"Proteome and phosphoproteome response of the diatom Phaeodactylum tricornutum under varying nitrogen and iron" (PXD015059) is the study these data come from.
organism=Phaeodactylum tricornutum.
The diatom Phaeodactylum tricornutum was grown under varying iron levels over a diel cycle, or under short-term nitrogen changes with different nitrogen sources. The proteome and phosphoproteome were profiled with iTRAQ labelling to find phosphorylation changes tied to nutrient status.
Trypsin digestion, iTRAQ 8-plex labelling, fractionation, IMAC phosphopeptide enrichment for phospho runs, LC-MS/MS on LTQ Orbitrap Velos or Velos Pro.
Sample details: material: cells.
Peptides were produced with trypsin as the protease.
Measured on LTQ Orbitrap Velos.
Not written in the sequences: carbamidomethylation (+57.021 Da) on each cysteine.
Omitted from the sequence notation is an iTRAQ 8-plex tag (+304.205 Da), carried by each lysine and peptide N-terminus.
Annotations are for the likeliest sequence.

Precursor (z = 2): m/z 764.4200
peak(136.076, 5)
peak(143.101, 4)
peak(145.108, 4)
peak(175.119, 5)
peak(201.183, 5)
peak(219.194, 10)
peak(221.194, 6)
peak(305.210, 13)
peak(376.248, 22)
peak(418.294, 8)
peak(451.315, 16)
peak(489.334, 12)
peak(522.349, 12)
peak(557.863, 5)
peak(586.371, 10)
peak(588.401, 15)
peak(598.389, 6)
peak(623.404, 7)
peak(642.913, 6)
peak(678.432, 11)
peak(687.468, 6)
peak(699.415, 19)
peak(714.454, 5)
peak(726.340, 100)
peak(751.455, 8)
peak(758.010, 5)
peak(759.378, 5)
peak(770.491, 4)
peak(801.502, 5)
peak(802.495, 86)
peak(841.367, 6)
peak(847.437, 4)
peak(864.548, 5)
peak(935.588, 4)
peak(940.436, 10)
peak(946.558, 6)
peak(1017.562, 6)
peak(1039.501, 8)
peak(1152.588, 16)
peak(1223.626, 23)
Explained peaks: y_1 at 175.119, y_5 at 726.340, y_6 at 841.367, y_7 at 940.436, y_8 at 1039.501, y_9 at 1152.588, b_1 at 376.248, b_2 at 489.334, b_3 at 588.401, b_4 at 687.468, b_5 at 802.495, cleaved tag at 305.210
ID: ALVVDPFCFR [almost certain]
Mods: only the fixed ones; Mass error: +2.1 ppm; Intensity explained: 58%; Bonds covered: 6 of 9; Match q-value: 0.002; Precursor neutral mass: 1526.825 Da